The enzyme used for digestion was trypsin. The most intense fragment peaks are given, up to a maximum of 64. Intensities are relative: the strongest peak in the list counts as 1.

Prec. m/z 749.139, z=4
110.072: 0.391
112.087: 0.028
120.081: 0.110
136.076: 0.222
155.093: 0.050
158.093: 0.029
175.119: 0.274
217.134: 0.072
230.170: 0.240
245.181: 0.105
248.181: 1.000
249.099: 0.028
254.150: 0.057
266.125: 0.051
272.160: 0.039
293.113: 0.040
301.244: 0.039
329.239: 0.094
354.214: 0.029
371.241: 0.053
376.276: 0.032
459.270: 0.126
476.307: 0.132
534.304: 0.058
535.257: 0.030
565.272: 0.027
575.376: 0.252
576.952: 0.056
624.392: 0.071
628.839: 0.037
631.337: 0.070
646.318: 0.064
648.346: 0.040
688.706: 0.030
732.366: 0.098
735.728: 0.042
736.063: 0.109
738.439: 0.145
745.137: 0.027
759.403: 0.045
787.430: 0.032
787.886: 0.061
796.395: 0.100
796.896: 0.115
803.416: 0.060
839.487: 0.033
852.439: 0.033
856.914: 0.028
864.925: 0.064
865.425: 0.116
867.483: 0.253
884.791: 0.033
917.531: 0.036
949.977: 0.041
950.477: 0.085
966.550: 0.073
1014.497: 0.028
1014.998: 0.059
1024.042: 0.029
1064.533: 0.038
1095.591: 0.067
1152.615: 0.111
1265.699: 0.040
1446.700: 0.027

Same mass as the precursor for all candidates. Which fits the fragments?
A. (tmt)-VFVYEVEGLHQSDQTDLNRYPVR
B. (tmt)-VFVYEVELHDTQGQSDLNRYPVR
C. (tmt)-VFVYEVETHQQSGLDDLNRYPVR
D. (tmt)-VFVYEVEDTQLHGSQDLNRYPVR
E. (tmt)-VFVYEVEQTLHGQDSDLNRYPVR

It is A, (tmt)-VFVYEVEGLHQSDQTDLNRYPVR.

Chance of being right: 99%
Matched peaks: Imm-H at 110.072 | Imm-R-NH3 at 112.087 | Imm-F at 120.081 | Imm-Y at 136.076 | y1-NH3 at 158.093 | y1 at 175.119 | cleaved tag at 230.170 | internal-HQ at 266.125 | internal-YE at 293.113 | a1 at 301.244 | b1 at 329.239 | y3-NH3 at 354.214 | y3 at 371.241 | y7++ at 459.270 | b2 at 476.307 | y4 at 534.304 | b3 at 575.376 | y14+++ at 576.952 | y10++ at 631.337 | y12++ at 732.366 | b4 at 738.439 | y13-NH3++ at 787.886 | y13++ at 796.395 | y13++ 13C at 796.896 | a5 at 839.487 | y14++ at 864.925 | y14++ 13C at 865.425 | b5 at 867.483 | y7 at 917.531 | y16++ at 949.977 | y16++ 13C at 950.477 | b6 at 966.550 | y17++ at 1014.497 | y17++ 13C at 1014.998 | b7 at 1095.591 | b8 at 1152.615 | b9 at 1265.699 | y12-NH3 at 1446.700